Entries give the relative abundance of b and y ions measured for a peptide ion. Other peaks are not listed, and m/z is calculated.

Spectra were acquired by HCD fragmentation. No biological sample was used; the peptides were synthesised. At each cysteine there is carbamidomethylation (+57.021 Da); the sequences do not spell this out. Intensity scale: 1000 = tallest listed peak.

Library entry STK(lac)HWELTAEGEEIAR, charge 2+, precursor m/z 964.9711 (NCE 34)
- (175.119,1000) = y1
- (389.203,110) = b3
- (488.283,167) = y4
- (526.262,239) = b4
- (674.347,189) = y6
- (803.389,191) = y7
- (870.931,195) = y14^2
- (874.427,155) = y8
- (975.474,443) = y9
- (1088.558,402) = y10
- (1217.601,559) = y11
- (1403.680,635) = y12

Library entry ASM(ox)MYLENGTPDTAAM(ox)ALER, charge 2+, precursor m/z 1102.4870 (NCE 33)
- (175.119,1000) = y1
- (878.440,253) = y8
- (1090.520,850) = y10
- (1191.567,190) = y11
- (1362.632,353) = y13
- (1491.674,265) = y14

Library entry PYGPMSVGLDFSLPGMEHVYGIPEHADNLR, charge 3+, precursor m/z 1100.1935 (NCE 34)
- (175.119,156) = y1
- (261.123,146) = b2
- (318.145,201) = b3
- (402.246,202) = y3
- (415.198,62) = b4
- (546.238,93) = b5
- (725.369,206) = y6
- (951.464,1000) = y8
- (967.963,209) = y17^2
- (1017.471,111) = b10
- (1121.570,332) = y10
- (1141.555,77) = y20^2
- (1284.121,59) = y23^2
- (1284.633,716) = y11
- (1364.656,64) = b13
- (1383.702,179) = y12
- (1520.760,163) = y13
- (1934.918,136) = y17

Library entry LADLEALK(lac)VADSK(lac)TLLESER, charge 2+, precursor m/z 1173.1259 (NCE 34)
- (175.119,219) = y1
- (185.128,96) = b2
- (300.155,339) = b3
- (304.162,64) = y2
- (391.194,240) = y3
- (413.239,67) = b4
- (520.236,196) = y4
- (542.282,147) = b5
- (613.319,324) = b6
- (633.320,237) = y5
- (726.403,62) = b7
- (746.404,109) = y6
- (847.452,188) = y7
- (926.519,113) = b8
- (1047.568,84) = y8
- (1134.600,638) = y9
- (1249.627,465) = y10
- (1320.664,1000) = y11
- (1419.733,943) = y12
- (1619.849,529) = y13
- (1732.933,221) = y14
- (1803.970,214) = y15

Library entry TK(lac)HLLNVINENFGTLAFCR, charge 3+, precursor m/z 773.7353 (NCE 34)
- (175.119,278) = y1
- (302.171,99) = b2
- (390.224,213) = b6^2
- (439.230,348) = b3
- (439.758,230) = b7^2
- (496.300,23) = b8^2
- (552.314,309) = b4
- (553.322,110) = b9^2
- (617.843,94) = b10^2
- (665.398,271) = b5
- (748.399,48) = b12^2
- (779.441,501) = b6
- (824.408,349) = y7
- (878.509,1000) = b7
- (991.594,325) = b8
- (1105.636,107) = b9
- (1234.679,105) = b10
- (1348.722,45) = b11

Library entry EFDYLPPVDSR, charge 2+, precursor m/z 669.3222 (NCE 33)
- (175.119,55) = y1
- (262.151,262) = y2
- (277.118,32) = b2
- (287.153,11) = y5^2
- (335.680,83) = y6^2
- (377.178,18) = y3
- (392.145,143) = b3
- (476.246,6) = y4
- (555.209,23) = b4
- (573.299,72) = y5
- (668.293,9) = b5
- (670.352,1000) = y6
- (765.345,12) = b6
- (783.436,135) = y7
- (946.499,75) = y8
- (1061.526,116) = y9

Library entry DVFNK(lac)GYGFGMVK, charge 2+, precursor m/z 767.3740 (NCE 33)
- (147.113,262) = y1
- (215.103,351) = b2
- (246.181,199) = y2
- (362.171,112) = b3
- (377.222,90) = y3
- (434.243,317) = y4
- (476.214,64) = b4
- (477.222,16) = b8^2
- (529.771,34) = y9^2
- (581.312,110) = y5
- (586.792,19) = y10^2
- (638.333,451) = y6
- (660.326,18) = y11^2
- (676.330,147) = b5
- (801.396,236) = y7
- (858.418,1000) = y8
- (1058.534,322) = y9
- (1172.577,277) = y10
- (1319.645,112) = y11

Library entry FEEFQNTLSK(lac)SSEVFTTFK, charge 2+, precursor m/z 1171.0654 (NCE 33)
- (147.113,647) = y1
- (277.118,1000) = b2
- (294.181,174) = y2
- (395.229,308) = y3
- (406.161,419) = b3
- (496.277,429) = y4
- (553.229,97) = b4
- (643.345,373) = y5
- (742.413,115) = y6
- (958.488,116) = y8
- (1045.520,296) = y9
- (1332.668,216) = y11

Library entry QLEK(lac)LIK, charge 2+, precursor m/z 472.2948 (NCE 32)
- (147.113,1000) = y1
- (242.150,41) = b2
- (260.197,531) = y2
- (351.723,31) = y5^2
- (371.193,128) = b3
- (373.281,355) = y3
- (408.265,20) = y6^2
- (571.309,18) = b4
- (573.397,402) = y4
- (702.440,479) = y5
- (797.477,42) = b6
- (815.524,75) = y6

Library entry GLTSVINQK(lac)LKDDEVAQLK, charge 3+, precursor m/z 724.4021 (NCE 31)
- (147.113,391) = y1
- (171.113,982) = b2
- (260.197,405) = y2
- (272.160,355) = b3
- (359.193,97) = b4
- (388.255,181) = y3
- (458.261,68) = b5
- (459.232,7) = y8^2
- (459.293,241) = y4
- (523.280,98) = y9^2
- (558.361,140) = y5
- (571.345,29) = b6
- (579.822,39) = y10^2
- (679.880,122) = y11^2
- (687.404,125) = y6
- (743.909,133) = y12^2
- (800.931,601) = y13^2
- (802.430,219) = y7
- (807.423,45) = b14^2
- (813.446,27) = b8
- (856.957,8) = b15^2
- (857.473,1000) = y14^2
- (892.475,16) = b16^2
- (907.007,355) = y15^2
- (917.457,239) = y8
- (950.523,372) = y16^2
- (956.505,36) = b17^2
- (1001.047,401) = y17^2
- (1013.563,30) = b9
- (1045.552,221) = y9
- (1126.647,15) = b10
- (1158.636,249) = y10
- (1358.753,82) = y11
- (1486.811,5) = y12
- (1600.854,37) = y13
- (1613.838,6) = b14
- (1713.938,12) = y14

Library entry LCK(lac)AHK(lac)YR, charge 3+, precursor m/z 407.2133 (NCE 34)
- (175.119,347) = y1
- (338.182,796) = y2
- (373.701,69) = y5^2
- (473.759,197) = y6^2
- (538.298,640) = y3
- (675.357,644) = y4
- (746.394,1000) = y5
- (946.510,97) = y6